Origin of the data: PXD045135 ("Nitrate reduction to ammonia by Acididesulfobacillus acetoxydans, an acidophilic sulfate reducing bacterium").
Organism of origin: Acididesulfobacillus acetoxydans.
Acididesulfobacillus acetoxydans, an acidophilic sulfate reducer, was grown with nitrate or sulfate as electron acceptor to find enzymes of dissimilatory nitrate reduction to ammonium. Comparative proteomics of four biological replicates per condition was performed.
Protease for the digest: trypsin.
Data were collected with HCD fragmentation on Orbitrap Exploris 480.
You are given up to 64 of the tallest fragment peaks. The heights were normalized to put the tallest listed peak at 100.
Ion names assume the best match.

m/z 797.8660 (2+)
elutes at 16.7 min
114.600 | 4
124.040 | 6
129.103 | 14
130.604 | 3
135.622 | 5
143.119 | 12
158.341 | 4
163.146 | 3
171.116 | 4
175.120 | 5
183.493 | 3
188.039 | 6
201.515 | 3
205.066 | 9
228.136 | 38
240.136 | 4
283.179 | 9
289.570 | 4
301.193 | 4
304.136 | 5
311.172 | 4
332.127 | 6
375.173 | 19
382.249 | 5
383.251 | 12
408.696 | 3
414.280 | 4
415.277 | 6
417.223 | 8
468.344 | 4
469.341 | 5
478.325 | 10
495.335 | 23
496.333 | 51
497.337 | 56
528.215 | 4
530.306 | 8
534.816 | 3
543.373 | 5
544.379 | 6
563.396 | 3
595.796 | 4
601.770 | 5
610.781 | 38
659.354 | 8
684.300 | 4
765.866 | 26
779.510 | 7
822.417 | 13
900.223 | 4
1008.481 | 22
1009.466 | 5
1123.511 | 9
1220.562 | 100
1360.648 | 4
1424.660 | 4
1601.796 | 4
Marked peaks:
143.12: a_2
171.12: b_2
175.12: y_1
205.07: internal GM[Oxidation]
228.14: b_3
304.14: internal VGM[Oxidation]
311.17: b_4-64
375.17: b_4
417.22: y_4
530.31: y_5
610.78: y_11(2+)
659.35: y_6
684.30: y_12(2+)
765.87: prec-64(2+)
822.42: y_7
1008.48: y_9
1123.51: y_10
1220.56: y_11
Ranked matches:
1) AVGM[Oxidation]PDGEYELGGQR	0.99
Mods: oxidation on M4
Molecular formula: C66H103N19O25S
Theoretical neutral mass: 1593.7093 Da
Mass error: +5.1 ppm
Bond coverage: 10 of 14
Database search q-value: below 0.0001
From protein: N-acetylglucosamine-6-phosphate deacetylase (DEACI_2009, A0A8S0W901)
Residues the ladder does not order: A1-V2, G7-E8, G12-Q14